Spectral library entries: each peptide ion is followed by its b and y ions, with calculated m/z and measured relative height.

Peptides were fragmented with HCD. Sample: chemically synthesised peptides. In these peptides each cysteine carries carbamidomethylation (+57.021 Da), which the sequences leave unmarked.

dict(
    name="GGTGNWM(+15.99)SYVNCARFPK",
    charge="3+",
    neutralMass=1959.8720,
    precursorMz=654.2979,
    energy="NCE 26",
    moz=[115.050,147.113,216.098,244.166,273.119,309.690,387.162,389.705,391.234,446.727,496.261,547.335,573.242,577.792,618.372,621.308,694.826,778.403,787.866,807.309,844.887,873.398,892.446,907.891,923.922,970.372,991.514,1154.578,1241.609,1388.645],
    h=[35,29,108,109,59,10,22,37,42,101,92,32,21,119,55,522,866,85,999,9,493,734,195,9,102,8,72,18,35,10],
    annotation=["b2","y1","b3","y2","b4","y5++","b5","y6++","y3","y7++","y8++","y4","b6","y9++","y5","y10++","y11++","y6","y12++","b8","y13++","y14++","y7","b16++","y15++","b9","y8","y9","y10","y11"]
)

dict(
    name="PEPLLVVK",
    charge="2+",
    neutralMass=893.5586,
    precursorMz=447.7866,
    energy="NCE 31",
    moz=[147.113,227.103,246.181,334.739,345.250,437.239,458.334,550.324,571.418,649.392,668.471,797.513],
    h=[215,498,97,193,97,23,101,89,30,53,999,146],
    annotation=["y1","b2","y2","y6++","y3","b4","y4","b5","y5","b6","y6","y7"]
)

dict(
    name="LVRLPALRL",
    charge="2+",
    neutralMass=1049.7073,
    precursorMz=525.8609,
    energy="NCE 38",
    moz=[132.102,213.160,288.203,290.202,369.261,419.785,460.314,469.319,472.324,482.345,569.377,650.435,682.461,763.519],
    h=[53,45,13,10,65,17,40,999,14,26,203,119,110,87],
    annotation=["y1","b2","y2","b5++","b3","y7++","b8++","y8++","y4","b4","y5","b6","y6","b7"]
)

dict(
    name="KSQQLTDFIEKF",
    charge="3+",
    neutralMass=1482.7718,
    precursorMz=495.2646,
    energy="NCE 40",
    moz=[166.086,172.600,216.134,236.629,268.658,294.181,342.192,343.695,344.193,423.224,472.251,536.308,585.336,683.376,686.383,798.403,801.410,899.451,948.479],
    h=[298,13,121,51,39,999,13,83,228,479,590,307,246,159,46,106,315,55,47],
    annotation=["y1","b3++","b2","b4++","y4++","y2","y5++","b6++","b3","y3","b4","y4","b5","y5","b6","y6","b7","y7","b8"]
)